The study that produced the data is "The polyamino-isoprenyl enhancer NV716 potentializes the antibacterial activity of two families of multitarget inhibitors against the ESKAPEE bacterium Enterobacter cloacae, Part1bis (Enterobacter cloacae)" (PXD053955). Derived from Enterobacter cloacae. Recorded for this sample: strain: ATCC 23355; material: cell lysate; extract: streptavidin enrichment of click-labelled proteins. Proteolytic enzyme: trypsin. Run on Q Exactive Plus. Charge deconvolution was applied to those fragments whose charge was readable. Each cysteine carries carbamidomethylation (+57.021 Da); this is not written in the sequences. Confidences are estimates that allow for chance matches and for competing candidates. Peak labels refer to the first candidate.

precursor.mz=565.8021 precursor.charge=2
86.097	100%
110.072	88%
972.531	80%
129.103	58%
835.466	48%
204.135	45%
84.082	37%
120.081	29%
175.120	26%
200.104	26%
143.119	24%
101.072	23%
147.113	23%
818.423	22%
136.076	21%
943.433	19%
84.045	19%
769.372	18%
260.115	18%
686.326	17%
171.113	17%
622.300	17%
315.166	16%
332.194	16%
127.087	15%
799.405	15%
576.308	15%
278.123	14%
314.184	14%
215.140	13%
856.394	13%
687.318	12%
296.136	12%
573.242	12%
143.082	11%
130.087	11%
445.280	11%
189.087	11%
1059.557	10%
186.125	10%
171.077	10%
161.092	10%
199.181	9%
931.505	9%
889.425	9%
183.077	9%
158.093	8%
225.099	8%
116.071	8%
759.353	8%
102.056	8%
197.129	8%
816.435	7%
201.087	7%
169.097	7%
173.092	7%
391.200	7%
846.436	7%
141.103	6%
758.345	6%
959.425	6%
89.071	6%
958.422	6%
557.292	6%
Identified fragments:
y1 +K	147.113
y2 +G	204.135
y3 +Q	332.194
y4 +L	445.280
y8	835.466
y9 +H	972.531
y10 +S	1059.557
b3 +ASH	296.136
b6 +GGY	573.242
b7 +L	686.326
b8 +L	799.405
y1-H2O	129.103
y1-NH3	130.087
y2-H2O	186.125
y3-H2O	314.184
y3-NH3	315.166
b3-H2O	278.123
b8-H2O++	391.200
precursor-NH3++	557.292
int(SH)	225.099
immonium Q-NH3	84.045
immonium K-NH3	84.082
immonium L/I	86.097
immonium Q	101.072
immonium H	110.072
immonium Y	136.076
Peptide call: ASHGGYLLQGK
ID confidence: almost certain, 99%
Molecular formula: C50H79N15O15
Monoisotopic mass: 1129.5880 Da
Precursor mass error: +1.4 ppm
Matched intensity: 61%
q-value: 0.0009
Precursor neutral mass: 1129.590 Da
Termini: one end was not made by the enzyme